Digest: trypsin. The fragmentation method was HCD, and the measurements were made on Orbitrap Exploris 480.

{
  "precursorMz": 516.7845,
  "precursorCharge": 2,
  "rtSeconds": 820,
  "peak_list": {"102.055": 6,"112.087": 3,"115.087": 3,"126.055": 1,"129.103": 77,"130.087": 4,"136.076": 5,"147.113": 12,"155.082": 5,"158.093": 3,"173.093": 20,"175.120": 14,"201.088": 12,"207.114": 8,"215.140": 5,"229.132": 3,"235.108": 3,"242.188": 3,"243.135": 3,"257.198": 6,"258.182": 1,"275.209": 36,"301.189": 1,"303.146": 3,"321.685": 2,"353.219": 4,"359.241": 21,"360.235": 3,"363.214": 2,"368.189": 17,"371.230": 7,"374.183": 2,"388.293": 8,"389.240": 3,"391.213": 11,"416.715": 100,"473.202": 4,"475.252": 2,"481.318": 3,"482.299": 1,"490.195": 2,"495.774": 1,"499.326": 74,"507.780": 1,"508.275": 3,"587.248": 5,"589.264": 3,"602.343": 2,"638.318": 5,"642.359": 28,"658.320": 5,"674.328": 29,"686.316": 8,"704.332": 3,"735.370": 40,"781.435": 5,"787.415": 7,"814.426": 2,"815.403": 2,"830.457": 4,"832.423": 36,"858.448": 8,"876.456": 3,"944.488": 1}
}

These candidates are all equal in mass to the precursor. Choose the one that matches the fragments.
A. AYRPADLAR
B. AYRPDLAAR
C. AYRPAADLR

A
Matched fragment ions of the b and y series: 9 for A, 7 for B and 6 for C.

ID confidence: 95%
Peaks accounted for: immonium R-NH3 at 112.087, immonium Y at 136.076, y1-NH3 at 158.093, y1 at 175.120, a2 at 207.114, y2-NH3 at 229.132, b2 at 235.108, y6 2+ at 321.685, y3 at 359.241, a3 at 363.214, b3-NH3 at 374.183, b3 at 391.213, p-H2O 2+ at 507.780, p-NH3 2+ at 508.275, y6 at 642.359, b6 at 674.328, y7-NH3 at 781.435, b7 at 787.415, a8 at 830.457, b8 at 858.448